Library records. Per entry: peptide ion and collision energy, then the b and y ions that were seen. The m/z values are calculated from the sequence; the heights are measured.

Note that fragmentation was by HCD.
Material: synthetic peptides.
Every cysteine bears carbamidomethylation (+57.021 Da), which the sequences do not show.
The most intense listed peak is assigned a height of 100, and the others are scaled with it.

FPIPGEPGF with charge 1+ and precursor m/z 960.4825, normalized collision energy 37
- 166.086	4 y1
- 223.108	18 y2
- 245.128	33 b2
- 320.160	100 y3
- 358.213	5 b3
- 449.203	1 y4
- 455.265	2 b4
- 512.287	1 b5
- 603.277	14 y6
- 641.329	1 b6
- 716.361	1 y7

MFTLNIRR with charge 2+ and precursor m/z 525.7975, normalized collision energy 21
- 175.119	100 y1
- 279.116	25 b2
- 380.164	10 b3
- 386.743	25 y6²⁺
- 460.277	17 y7²⁺
- 772.479	10 y6
- 876.476	82 b7

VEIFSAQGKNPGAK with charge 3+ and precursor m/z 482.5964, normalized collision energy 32
- 147.113	43 y1
- 218.150	8 y2
- 229.118	87 b2
- 275.171	7 y3
- 372.224	46 y4
- 400.225	11 y8²⁺
- 435.743	28 y9²⁺
- 479.259	69 y10²⁺
- 486.267	17 y5
- 552.793	100 y11²⁺
- 586.309	11 b11²⁺
- 609.336	64 y12²⁺
- 650.338	7 b13²⁺
- 671.383	55 y7
- 673.857	32 y13²⁺
- 775.398	9 b7
- 799.442	19 y8
- 870.479	22 y9
- 957.511	46 y10
- 1104.580	9 y11